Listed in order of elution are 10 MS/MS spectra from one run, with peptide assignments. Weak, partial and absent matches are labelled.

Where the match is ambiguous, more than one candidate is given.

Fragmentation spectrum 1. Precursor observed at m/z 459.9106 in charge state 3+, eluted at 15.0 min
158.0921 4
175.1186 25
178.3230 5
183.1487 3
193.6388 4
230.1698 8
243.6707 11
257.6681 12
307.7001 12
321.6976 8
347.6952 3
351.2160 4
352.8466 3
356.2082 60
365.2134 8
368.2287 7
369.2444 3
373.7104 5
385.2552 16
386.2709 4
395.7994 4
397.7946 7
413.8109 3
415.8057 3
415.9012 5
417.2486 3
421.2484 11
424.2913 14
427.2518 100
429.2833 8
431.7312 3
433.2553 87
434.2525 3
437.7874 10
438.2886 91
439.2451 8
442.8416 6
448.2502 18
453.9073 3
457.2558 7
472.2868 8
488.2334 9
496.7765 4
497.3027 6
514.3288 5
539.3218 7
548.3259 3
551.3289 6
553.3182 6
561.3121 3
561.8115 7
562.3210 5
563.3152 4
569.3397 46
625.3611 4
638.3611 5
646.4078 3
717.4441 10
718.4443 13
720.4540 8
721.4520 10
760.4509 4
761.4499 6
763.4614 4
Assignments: y1 +R = 175.1186 | y3 +PI = 385.2552 | y4 +S = 472.2868 | y5 +P = 569.3397 | b1 +[TMT6plex]-R = 386.2709 | b1^2 = 193.6388 | b2 +Q = 514.3288 | b2^2 = 257.6681 | b3^2 +Q = 321.6976 | y1-17 = 158.0921 | y3-17 = 368.2287 | y5-18 = 551.3289 | y6-98 = 638.3611 | b2-17 = 497.3027 | b3-17 = 625.3611 | b4-98^2 = 356.2082 | b6-98^2 = 448.2502 | b6-18^2 = 488.2334 | b7-98^2 = 496.7765 | b8-98^2 = 553.3182 | p-98^3 = 427.2518 | p-18^3 = 453.9073 | whole tag = 230.1698
First choice: [TMT6plex]-RQQS[Phospho]PSPIR
Confidence: very high
Lower-ranked matches: n/a
Modifications: a TMT 6/10/11-plex tag on the N-terminus and phosphorylation on S4; Protein match: Titin (Ttn, A2ASS6); Species: Mus musculus; Measured neutral mass: 1376.710 Da

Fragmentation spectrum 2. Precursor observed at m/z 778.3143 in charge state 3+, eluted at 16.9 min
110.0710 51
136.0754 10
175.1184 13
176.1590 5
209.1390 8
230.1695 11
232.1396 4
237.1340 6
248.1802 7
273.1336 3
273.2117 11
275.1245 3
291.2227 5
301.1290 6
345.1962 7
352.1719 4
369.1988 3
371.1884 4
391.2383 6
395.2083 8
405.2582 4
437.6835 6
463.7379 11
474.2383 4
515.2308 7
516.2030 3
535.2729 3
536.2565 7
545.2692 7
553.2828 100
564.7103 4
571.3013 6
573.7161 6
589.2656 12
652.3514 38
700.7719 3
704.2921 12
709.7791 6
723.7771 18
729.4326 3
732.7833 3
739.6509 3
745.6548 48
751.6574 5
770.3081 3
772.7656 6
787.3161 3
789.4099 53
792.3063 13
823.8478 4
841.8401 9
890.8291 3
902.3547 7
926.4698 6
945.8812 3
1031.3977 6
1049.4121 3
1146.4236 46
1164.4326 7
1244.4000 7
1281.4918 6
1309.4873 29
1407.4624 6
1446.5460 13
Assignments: y1 +R = 175.1184 | y2 +G = 232.1396 | y3 +H = 369.1988 | y5 +PS = 553.2828 | y6 +V = 652.3514 | y7 +H = 789.4099 | y7^2 = 395.2083 | y8 +H = 926.4698 | y8^2 = 463.7379 | y9^2 +Y = 545.2692 | b1 +[TMT6plex]-D = 345.1962 | b2 +E = 474.2383 | b3 +D = 589.2656 | b4 +D = 704.2921 | b8 = 1244.4000 | b9 +Y = 1407.4624 | b10^2 +H = 772.7656 | b12^2 +HV = 890.8291 | y3-17 = 352.1719 | y5-18 = 535.2729 | y5-17 = 536.2565 | y14-98^2 = 823.8478 | y16-98^2 = 945.8812 | b6-98 = 902.3547 | b7-98 = 1031.3977 | b8-98 = 1146.4236 | b9-98 = 1309.4873 | b10-98 = 1446.5460 | b10-98^2 = 723.7771 | b11-98^2 = 792.3063 | b12-98^2 = 841.8401 | p-98^3 = 745.6548 | internal HV-28 = 209.1390 | internal HV = 237.1340 | internal YH-28 = 273.1336 | internal HH = 275.1245 | internal YH = 301.1290 | H immonium = 110.0710 | Y immonium = 136.0754 | whole tag = 230.1695
First choice: [TMT6plex]-DEDDS[Phospho]EEDYHHVPSHGR
Confidence: very high
Lower-ranked matches: n/a
Modifications: a TMT 6/10/11-plex tag on the N-terminus and phosphorylation on S5; Protein match: Histidine-rich calcium-binding protein (Hrc, Q9WVE4); Species: Mus musculus; Measured neutral mass: 2331.921 Da

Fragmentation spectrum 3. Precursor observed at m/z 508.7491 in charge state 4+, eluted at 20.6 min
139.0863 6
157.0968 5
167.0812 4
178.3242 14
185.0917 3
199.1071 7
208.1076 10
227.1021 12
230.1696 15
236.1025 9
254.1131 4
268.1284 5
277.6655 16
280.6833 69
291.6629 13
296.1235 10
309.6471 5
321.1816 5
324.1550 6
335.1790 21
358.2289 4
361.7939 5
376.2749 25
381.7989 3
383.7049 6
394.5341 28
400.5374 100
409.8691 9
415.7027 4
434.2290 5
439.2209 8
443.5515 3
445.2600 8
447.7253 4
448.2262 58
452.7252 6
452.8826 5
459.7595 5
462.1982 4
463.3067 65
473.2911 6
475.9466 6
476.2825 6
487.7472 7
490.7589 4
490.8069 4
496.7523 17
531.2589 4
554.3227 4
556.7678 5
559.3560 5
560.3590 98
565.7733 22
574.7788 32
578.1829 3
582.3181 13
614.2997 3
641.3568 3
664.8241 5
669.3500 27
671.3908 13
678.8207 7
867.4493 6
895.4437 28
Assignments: y1 +K[TMT6plex] = 376.2749 | y2 +S = 463.3067 | y3 +P = 560.3590 | y3^2 = 280.6833 | b1 +[TMT6plex]-Q = 358.2289 | b2 +S = 445.2600 | b3 +H = 582.3181 | b3^2 = 291.6629 | b4 +S = 669.3500 | b4^2 = 335.1790 | b5^2 +P = 383.7049 | b6 +Q[Deamidated] = 895.4437 | b6^2 = 448.2262 | b7^2 +P = 496.7523 | y4-18 = 671.3908 | b6-18^2 = 439.2209 | b7-18^2 = 487.7472 | b8-98^2 = 531.2589 | b9-98^2 = 574.7788 | a3 = 554.3227 | a4 = 641.3568 | a6 = 867.4493 | internal SP-28 = 157.0968 | internal SP-18 = 167.0812 | internal SP = 185.0917 | internal PQ[Deamidated]-28 = 199.1071 | internal PQ[Deamidated] = 227.1021 | internal PQ[Deamidated]P = 324.1550 | internal PQ[Deamidated]PS[Phospho]S = 578.1829 | whole tag = 230.1696
First choice: [TMT6plex]-QSHSPQ[Deamidated]PS[Phospho]SPEPSK[TMT6plex]
Confidence: high
Lower-ranked matches: n/a
Modifications: a TMT 6/10/11-plex tag on the N-terminus, deamidation on Q6, phosphorylation on S8 and a TMT 6/10/11-plex tag on K14; Protein match: Junctophilin-1 (Jph1, Q9ET80); Species: Mus musculus; Measured neutral mass: 2030.967 Da

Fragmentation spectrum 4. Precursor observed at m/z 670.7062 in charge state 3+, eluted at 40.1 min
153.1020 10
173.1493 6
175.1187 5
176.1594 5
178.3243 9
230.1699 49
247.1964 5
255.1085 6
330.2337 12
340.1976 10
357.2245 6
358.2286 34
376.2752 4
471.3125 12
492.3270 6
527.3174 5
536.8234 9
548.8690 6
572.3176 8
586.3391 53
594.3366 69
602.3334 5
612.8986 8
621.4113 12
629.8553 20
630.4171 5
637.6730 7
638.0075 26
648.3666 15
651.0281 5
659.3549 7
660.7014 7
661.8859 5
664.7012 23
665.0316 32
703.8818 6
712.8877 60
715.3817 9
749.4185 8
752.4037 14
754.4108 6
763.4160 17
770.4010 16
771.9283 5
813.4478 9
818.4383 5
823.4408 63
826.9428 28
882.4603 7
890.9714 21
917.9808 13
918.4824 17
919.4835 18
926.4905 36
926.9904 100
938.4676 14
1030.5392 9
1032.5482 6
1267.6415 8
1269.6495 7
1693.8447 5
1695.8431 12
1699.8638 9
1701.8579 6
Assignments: -
First choice: unassigned
Measured neutral mass: 2009.097 Da

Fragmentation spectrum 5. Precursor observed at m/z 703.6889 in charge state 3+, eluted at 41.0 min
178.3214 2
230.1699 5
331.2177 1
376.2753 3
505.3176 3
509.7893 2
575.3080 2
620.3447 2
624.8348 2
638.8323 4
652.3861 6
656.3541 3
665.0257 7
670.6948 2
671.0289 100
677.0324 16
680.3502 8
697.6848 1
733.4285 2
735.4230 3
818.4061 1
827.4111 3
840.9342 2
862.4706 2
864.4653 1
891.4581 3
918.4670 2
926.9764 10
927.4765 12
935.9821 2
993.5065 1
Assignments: y1 +K[TMT6plex] = 376.2753 | y2 +E = 505.3176 | y3 +F = 652.3861 | b1 +[TMT6plex]-T = 331.2177 | b4 +TST = 620.3447 | b5 +L = 733.4285 | y4-98 = 735.4230 | y5-98 = 864.4653 | y6-98 = 993.5065 | y7-98^2 = 575.3080 | p-98^3 = 670.6948 | p-17^3 = 697.6848 | whole tag = 230.1699 | p-98^3 iso1 = 671.0289
First choice: [TMT6plex]-TTSTLQREET[Phospho]FEK[TMT6plex] as its M+1 isotope
Confidence: moderate
Lower-ranked matches: n/a
Measured neutral mass: 2108.045 Da (M+1 peak)

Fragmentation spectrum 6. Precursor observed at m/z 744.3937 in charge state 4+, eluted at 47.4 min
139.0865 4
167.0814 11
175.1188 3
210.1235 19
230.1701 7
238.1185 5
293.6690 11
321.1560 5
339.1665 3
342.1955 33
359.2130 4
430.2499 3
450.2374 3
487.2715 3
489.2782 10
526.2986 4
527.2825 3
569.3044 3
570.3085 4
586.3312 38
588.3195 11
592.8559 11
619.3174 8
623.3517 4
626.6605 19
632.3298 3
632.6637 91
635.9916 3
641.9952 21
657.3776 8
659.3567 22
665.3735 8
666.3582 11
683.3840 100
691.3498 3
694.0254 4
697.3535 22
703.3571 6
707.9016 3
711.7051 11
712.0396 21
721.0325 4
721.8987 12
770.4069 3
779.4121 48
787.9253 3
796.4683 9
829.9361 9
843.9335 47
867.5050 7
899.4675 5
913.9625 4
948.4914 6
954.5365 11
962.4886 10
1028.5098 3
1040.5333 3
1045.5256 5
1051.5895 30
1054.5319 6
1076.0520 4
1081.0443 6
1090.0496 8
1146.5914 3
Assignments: y1 +R = 175.1188 | y5 = 489.2782 | y6 +P = 586.3312 | y6^2 = 293.6690 | y7 +P = 683.3840 | y7^2 = 342.1955 | y8 +L = 796.4683 | y9 +A = 867.5050 | y10 +S = 954.5365 | y11 +P = 1051.5895 | y11^2 = 526.2986 | b1 +[TMT6plex]-E = 359.2130 | b2 +A = 430.2499 | b3 +G = 487.2715 | b4 +T = 588.3195 | b5 +A = 659.3567 | b8^2 +PAK[TMT6plex] = 592.8559 | b9^2 +E = 657.3776 | b10^2 +E = 721.8987 | b11^2 +D = 779.4121 | b12^2 +E = 843.9335 | b14^2 +AS[Dehydrated] = 913.9625 | b15^2 +P = 962.4886 | b17^2 +PS = 1054.5319 | b18^2 +A = 1090.0496 | b19^2 +L = 1146.5914 | y6-17 = 569.3044 | y7-18 = 665.3735 | y7-17 = 666.3582 | b4-18 = 570.3085 | b11-18^2 = 770.4069 | b17-18^2 = 1045.5256 | b18-18^2 = 1081.0443 | internal S[Dehydrated]P-28 = 139.0865 | internal S[Dehydrated]P = 167.0814 | internal AS[Dehydrated]P = 238.1185 | internal PAK[TMT6plex]EED = 899.4675 | whole tag = 230.1701
First choice: [TMT6plex]-EAGTAPAK[TMT6plex]EEDEAS[Dehydrated]PPSALPPGLGSR
Confidence: high
Lower-ranked matches: n/a
Modifications: a TMT 6/10/11-plex tag on the N-terminus, a TMT 6/10/11-plex tag on K8 and dehydration on S14; Protein match: MyBP-C slow (Mybpc1, G0YZM8); Species: Mus musculus; Measured neutral mass: 2973.546 Da

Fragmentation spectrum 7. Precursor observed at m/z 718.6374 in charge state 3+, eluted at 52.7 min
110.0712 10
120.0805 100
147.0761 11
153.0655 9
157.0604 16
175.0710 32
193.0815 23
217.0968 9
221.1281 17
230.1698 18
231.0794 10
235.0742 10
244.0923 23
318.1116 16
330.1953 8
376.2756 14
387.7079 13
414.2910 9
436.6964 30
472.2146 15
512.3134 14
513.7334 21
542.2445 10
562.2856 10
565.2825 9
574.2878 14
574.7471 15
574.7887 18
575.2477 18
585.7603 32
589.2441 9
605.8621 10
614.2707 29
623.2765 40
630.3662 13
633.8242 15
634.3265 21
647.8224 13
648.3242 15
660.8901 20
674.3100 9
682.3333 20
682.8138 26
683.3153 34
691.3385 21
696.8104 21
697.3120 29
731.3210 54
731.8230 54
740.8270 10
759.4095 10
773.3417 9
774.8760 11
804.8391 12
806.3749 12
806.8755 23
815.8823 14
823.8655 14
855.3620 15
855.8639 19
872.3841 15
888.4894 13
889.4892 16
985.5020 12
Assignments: y2 +SS = 193.0815 | b5 = 872.3841 | b5^2 = 436.6964 | b6^2 +A = 472.2146 | b10^2 = 623.2765 | b11^2 +F = 696.8104 | y2-18 = 175.0710 | b3-98 = 512.3134 | b4-98^2 = 330.1953 | b5-17 = 855.3620 | b5-98^2 = 387.7079 | b7-18^2 = 513.7334 | b8-18^2 = 542.2445 | b9-18^2 = 585.7603 | b10-98^2 = 574.2878 | b10-18^2 = 614.2707 | b11-98^2 = 647.8224 | b12-98^2 = 691.3385 | b12-18^2 = 731.3210 | b13-18^2 = 804.8391 | internal SM[Oxidation] = 235.0742 | F immonium = 120.0805 | whole tag = 230.1698 | b10-98^2 iso1 = 574.7887 | b11-98^2 iso1 = 648.3242 | b11^2 iso1 = 697.3120 | b12-18^2 iso1 = 731.8230
First choice: [TMT6plex]-RGS[Phospho]FDATGSGFSM[Oxidation]TFSSS
Confidence: high
Lower-ranked matches: n/a
Modifications: a TMT 6/10/11-plex tag on the N-terminus, phosphorylation on S3 and oxidation on M13; Protein match: Plectin (Plec, Q9QXS1); Species: Mus musculus; Measured neutral mass: 2152.890 Da

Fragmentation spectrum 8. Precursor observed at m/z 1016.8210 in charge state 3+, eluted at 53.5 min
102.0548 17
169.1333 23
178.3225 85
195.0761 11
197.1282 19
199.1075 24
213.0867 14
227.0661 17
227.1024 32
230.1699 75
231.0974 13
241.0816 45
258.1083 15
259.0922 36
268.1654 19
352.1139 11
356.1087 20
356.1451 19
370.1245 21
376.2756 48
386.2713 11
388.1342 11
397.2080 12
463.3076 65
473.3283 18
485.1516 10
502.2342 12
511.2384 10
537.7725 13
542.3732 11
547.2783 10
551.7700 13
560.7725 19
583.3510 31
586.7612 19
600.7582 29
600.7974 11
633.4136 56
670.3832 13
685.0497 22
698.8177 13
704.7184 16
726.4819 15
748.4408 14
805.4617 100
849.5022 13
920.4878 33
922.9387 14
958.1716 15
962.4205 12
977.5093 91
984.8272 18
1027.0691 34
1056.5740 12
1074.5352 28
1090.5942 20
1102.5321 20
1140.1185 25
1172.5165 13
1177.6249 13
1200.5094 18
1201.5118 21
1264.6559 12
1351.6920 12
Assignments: y1 +K[TMT6plex] = 376.2756 | y2 +S = 463.3076 | y4 +GI = 633.4136 | y5 +D = 748.4408 | y6 +G = 805.4617 | y7 +N[Deamidated] = 920.4878 | y8 +G = 977.5093 | y9 +I = 1090.5942 | y10 +S = 1177.6249 | y11 +S = 1264.6559 | y12 +S = 1351.6920 | b1 +[TMT6plex]-R = 386.2713 | b8 = 1200.5094 | b8^2 = 600.7582 | b10^2 +PV = 698.8177 | b3-98 = 583.3510 | b4-98 = 670.3832 | b7-98^2 = 502.2342 | b8-98 = 1102.5321 | b8-98^2 = 551.7700 | a8 = 1172.5165 | internal VP-28 = 169.1333 | internal VP = 197.1282 | internal ET-18 = 213.0867 | internal ET = 231.0974 | internal PVA = 268.1654 | internal PVAE = 397.2080 | E immonium = 102.0548 | whole tag = 230.1699 | b8 iso1 = 1201.5118
First choice: [TMT6plex]-RQS[Phospho]SPSC[Methylthio]VPVAETSSSIGN[Deamidated]GDGISK[TMT6plex]
Confidence: high
Lower-ranked matches: n/a
Modifications: a TMT 6/10/11-plex tag on the N-terminus, phosphorylation on S3, methylthio (MMTS) blocking on C7, deamidation on N19 and a TMT 6/10/11-plex tag on K25; Protein match: Mitogen-activated protein kinase kinase kinase kinase 5 (Map4k5, Q8BPM2); Species: Mus musculus; Measured neutral mass: 3047.441 Da

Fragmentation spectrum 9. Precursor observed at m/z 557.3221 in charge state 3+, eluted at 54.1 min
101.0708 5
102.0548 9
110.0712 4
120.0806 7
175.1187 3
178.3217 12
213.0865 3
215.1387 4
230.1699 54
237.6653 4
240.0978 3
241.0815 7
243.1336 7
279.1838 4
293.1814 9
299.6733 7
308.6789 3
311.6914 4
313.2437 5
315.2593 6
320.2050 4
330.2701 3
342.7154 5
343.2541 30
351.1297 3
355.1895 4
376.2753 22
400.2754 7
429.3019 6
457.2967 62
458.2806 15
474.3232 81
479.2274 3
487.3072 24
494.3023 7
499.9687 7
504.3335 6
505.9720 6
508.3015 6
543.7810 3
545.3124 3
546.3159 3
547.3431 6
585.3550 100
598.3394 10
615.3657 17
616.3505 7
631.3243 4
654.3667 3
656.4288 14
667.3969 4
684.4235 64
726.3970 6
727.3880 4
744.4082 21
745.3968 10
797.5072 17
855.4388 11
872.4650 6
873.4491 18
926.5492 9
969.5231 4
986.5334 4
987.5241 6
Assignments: y1 +K[TMT6plex] = 376.2753 | y2 +Q = 504.3335 | y3 +E[Dehydrated] = 615.3657 | y4 +E = 744.4082 | y5 +E = 873.4491 | y6 +L = 986.5334 | b1 +[TMT6plex]-L = 343.2541 | b2 +N = 457.2967 | b3 +Q = 585.3550 | b4 +V = 684.4235 | b5 +L = 797.5072 | b6 +E = 926.5492 | y2-17 = 487.3072 | y3-17 = 598.3394 | y3-17^2 = 299.6733 | y4-18 = 726.3970 | y4-17 = 727.3880 | y5-18 = 855.4388 | b4-17 = 667.3969 | a1 = 315.2593 | a2 = 429.3019 | a4 = 656.4288 | internal EE[Dehydrated]-28 = 213.0865 | internal LE-28 = 215.1387 | internal E[Dehydrated]Q = 240.0978 | internal EE[Dehydrated] = 241.0815 | internal LE = 243.1336 | Q immonium = 101.0708 | E immonium = 102.0548 | whole tag = 230.1699
First choice: [TMT6plex]-LNQVLEEE[Dehydrated]QK[TMT6plex]
Confidence: moderate
Lower-ranked matches: [TMT6plex]-LNQVLEE[Dehydrated]EQK[TMT6plex] - very low
Same sequence; the site is what is uncertain.
Protein match: Ubiquinone biosynthesis protein COQ9, mitochondrial (Coq9, Q8K1Z0); Species: Mus musculus; Measured neutral mass: 1668.944 Da

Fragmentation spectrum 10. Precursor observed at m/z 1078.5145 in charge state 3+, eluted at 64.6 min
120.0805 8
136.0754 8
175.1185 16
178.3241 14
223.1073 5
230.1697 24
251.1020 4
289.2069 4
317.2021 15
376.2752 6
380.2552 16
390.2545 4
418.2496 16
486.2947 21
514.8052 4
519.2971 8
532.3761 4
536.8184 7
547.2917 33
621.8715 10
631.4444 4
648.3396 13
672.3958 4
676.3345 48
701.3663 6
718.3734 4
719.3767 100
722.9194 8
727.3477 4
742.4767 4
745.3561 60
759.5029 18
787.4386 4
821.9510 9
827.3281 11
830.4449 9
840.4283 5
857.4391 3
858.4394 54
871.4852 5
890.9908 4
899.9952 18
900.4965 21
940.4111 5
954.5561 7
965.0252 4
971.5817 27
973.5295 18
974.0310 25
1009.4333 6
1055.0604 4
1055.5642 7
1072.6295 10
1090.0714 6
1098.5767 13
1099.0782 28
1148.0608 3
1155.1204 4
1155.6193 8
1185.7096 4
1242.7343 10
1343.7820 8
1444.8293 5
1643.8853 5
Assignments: y1 +R = 175.1185 | y2 +K[TMT6plex] = 532.3761 | y3 +V = 631.4444 | y4 +Q = 759.5029 | y4^2 = 380.2552 | y6 +PD = 971.5817 | y6^2 = 486.2947 | y7 +T = 1072.6295 | y7^2 = 536.8184 | y8 +L = 1185.7096 | y9 +G = 1242.7343 | y9^2 = 621.8715 | y10 +T = 1343.7820 | y10^2 = 672.3958 | y11 +T = 1444.8293 | y11^2 = 722.9194 | y12^2 +E = 787.4386 | b1 +[TMT6plex]-S = 317.2021 | b2 +T = 418.2496 | b3 +E = 547.2917 | b4 +E = 676.3345 | y4-17 = 742.4767 | y6-17 = 954.5561 | y13-98^2 = 821.9510 | y14-98^2 = 871.4852 | y15-98^2 = 899.9952 | y16-98^2 = 973.5295 | y17-98^2 = 1055.0604 | y18-98^2 = 1098.5767 | y19-98^2 = 1155.1204 | a1 = 289.2069 | a2 = 390.2545 | a3 = 519.2971 | a4 = 648.3396 | internal SY-28 = 223.1073 | internal SY = 251.1020 | F immonium = 120.0805 | Y immonium = 136.0754 | whole tag = 230.1697 | y15-98^2 iso1 = 900.4965 | y16-98^2 iso1 = 974.0310 | y17-98^2 iso1 = 1055.5642 | y18-98^2 iso1 = 1099.0782 | y19-98^2 iso1 = 1155.6193
First choice: [TMT6plex]-STEEC[Methylthio]LSYFGVS[Phospho]ETTGLTPDQVK[TMT6plex]R as its M+2 isotope
Confidence: very high
Lower-ranked matches: n/a
Modifications: a TMT 6/10/11-plex tag on the N-terminus, methylthio (MMTS) blocking on C5, phosphorylation on S12 and a TMT 6/10/11-plex tag on K23; Protein match: Sarcoplasmic/endoplasmic reticulum calcium ATPase 1 (Atp2a1, Q8R429); Species: Mus musculus; Measured neutral mass: 3232.522 Da (M+2 peak)

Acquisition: Sample source (organism): Mus musculus. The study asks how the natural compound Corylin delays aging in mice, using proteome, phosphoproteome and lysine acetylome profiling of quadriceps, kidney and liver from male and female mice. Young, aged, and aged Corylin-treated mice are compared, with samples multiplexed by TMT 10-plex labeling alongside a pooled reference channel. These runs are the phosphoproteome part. Experimental condition: strain: C57BL/6J; material: quadriceps muscle; extract: TiO2 phosphopeptide enrichment (acetyl-lysine flow-through); sex: female; mixed groups: young, aged, aged + Corylin, pooled reference. The digesting enzyme was trypsin. Mass spectrometer: Orbitrap Fusion Lumos.